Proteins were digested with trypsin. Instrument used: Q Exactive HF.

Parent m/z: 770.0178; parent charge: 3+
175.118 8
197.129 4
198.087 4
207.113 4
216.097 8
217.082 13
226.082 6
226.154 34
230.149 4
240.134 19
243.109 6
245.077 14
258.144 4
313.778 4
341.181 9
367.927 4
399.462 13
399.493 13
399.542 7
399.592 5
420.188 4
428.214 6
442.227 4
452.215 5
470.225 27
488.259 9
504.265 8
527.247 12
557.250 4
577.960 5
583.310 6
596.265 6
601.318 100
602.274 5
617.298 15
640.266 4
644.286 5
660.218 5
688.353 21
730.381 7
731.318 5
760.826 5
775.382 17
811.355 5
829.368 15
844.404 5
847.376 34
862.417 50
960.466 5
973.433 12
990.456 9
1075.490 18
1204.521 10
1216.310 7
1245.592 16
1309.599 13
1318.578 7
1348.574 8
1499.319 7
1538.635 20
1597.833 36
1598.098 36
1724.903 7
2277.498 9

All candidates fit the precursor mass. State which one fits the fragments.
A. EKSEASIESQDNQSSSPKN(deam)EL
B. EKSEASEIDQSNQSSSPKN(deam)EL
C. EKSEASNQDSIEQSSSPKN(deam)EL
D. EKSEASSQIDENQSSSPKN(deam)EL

Option: D; peptide: EKSEASSQIDENQSSSPKN(deam)EL. For the b and y ions, the match counts are 9 for A, 9 for B, 8 for C and 13 for D.

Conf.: 0.95
Peaks accounted for: 504.265 y4, 601.318 y5, 688.353 y6, 775.382 y7, 862.417 y8, 990.456 y9, 1348.574 y12, 258.144 b2, 847.376 b8, 960.466 b9, 1075.490 b10, 1204.521 b11, 1318.578 b12, 583.310 y5-H2O, 844.404 y8-H2O, 973.433 y9-NH3, 240.134 b2-H2O, 527.247 b5-H2O, 829.368 b8-H2O, 230.149 a2, 198.087 int(SQ-H2O), 216.097 int(SQ), 217.082 int(SE), 226.154 int(PK), 243.109 int(NQ), 245.077 int(DE), 341.181 int(PKN(deam)), 428.214 int(SPKN(deam)), 470.225 int(PKN(deam)E)